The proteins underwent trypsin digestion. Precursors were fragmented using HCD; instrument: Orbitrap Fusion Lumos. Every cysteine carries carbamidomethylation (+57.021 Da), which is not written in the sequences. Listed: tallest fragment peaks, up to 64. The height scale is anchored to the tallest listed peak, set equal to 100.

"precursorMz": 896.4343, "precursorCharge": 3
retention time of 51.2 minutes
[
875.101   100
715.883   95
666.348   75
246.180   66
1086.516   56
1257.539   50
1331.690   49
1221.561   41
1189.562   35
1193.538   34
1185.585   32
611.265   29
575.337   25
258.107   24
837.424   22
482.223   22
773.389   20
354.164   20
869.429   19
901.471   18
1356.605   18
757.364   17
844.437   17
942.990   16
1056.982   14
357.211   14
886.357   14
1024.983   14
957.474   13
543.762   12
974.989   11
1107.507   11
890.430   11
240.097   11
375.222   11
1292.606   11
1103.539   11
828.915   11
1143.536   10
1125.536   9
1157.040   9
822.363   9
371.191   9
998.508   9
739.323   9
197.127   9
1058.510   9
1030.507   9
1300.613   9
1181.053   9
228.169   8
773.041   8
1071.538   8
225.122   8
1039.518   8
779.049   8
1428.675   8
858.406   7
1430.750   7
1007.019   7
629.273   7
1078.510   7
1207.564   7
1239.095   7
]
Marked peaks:
246.180 y2
375.222 y3
575.337 y5
844.437 y8
1331.690 y12
666.348 y12++
1430.750 y13
715.883 y13++
773.389 y14++
837.424 y15++
901.471 y16++
974.989 y17++
1103.539 y19++
225.122 b2
354.164 b3
482.223 b4
611.265 b5
739.323 b6
886.357 b7
1257.539 b10
629.273 b10++
1356.605 b11
1056.982 b18++
1107.507 b19++
1157.040 b20++
1221.561 b21++
228.169 y2-H2O
357.211 y3-H2O
828.915 y15-NH3++
942.990 y17-CH4SO++
1030.507 y18-NH3++
1071.538 y19-CH4SO++
822.363 b7-CH4SO
1078.510 b9-CH4SO
1193.538 b10-CH4SO
1292.606 b11-CH4SO
197.127 a2
875.101 precursor-CH4SO+++
890.430 precursor-H2O+++
240.097 internal EQ-H2O
258.107 internal EQ
371.191 internal LEQ
Proposed sequence: (pyro)-QLEQEQM(ox)KQDVPSFRPGDTVEVK, near certain
Modifications: cyclisation to pyroglutamate on the N-terminus and oxidation on M7; Molecular formula: C115H183N31O41S; Error: -3.6 ppm; Intensity explained: 76%; Cleavages seen: 15 of 22; Observed mass: 2686.281 Da; Order not shown by the fragments: Q1-L2, P12-R15, P16-D18, V22-K23